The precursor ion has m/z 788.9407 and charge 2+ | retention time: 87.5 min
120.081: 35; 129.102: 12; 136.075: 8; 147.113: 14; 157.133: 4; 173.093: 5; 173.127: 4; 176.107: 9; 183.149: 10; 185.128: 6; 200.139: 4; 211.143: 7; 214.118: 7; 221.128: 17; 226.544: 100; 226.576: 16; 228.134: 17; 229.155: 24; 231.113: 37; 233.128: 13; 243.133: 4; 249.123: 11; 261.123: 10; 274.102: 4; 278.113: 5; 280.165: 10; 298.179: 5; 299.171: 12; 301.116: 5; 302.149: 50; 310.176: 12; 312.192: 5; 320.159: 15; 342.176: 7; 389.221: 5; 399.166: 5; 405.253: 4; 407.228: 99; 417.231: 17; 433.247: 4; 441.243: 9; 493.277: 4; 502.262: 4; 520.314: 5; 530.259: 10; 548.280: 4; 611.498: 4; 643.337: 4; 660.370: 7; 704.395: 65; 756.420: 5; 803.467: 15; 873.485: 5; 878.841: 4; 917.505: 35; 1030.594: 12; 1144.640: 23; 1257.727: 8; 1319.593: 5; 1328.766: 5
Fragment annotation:
120.081: imm. F
129.102: y(1)-H2O
136.075: imm. Y
147.113: y(1)
157.133: internal AL-CO
173.093: internal TA
183.149: internal IP-CO
185.128: internal AL
200.139: internal LN-CO
211.143: internal IP
214.118: internal NV
221.128: a(2)
228.134: internal LN
231.113: b(2)-H2O
233.128: internal PY-CO
249.123: b(2)
261.123: internal PY
280.165: internal PSI-H2O
298.179: internal PSI
299.171: internal ALN
302.149: b(3)-H2O
310.176: y(2)
320.159: b(3)
342.176: internal NIN
389.221: y(3)-H2O
405.253: a(4)
407.228: y(3)
433.247: b(4)
441.243: internal NINV
520.314: y(4)
530.259: b(5)-NH3
643.337: b(6)-NH3
660.370: b(6)
704.395: y(6)
803.467: y(7)
873.485: b(8)
917.505: y(8)
1030.594: y(9)
1144.640: y(10)
1257.727: y(11)
1328.766: y(12)
First choice: FTALNINVPSIPYK
ID confidence: confident, 99%
Calculated mass: 1575.8661 Da
Precursor error: +0.5 ppm
Cleavages seen: 11 of 13
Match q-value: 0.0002
Protein match: 5'-nucleotidase SurE (surE, A0ABX5QRB2)
Species: Fervidobacterium changbaicum
Order not shown by the fragments: F1-T2, P9-S10

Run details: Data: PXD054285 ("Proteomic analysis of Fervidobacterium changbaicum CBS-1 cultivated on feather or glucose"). Organism: Fervidobacterium changbaicum. The sample: strain: CBS-1; genome: CP026721. Protease used: trypsin. Instrument for these spectra: Orbitrap Exploris 480.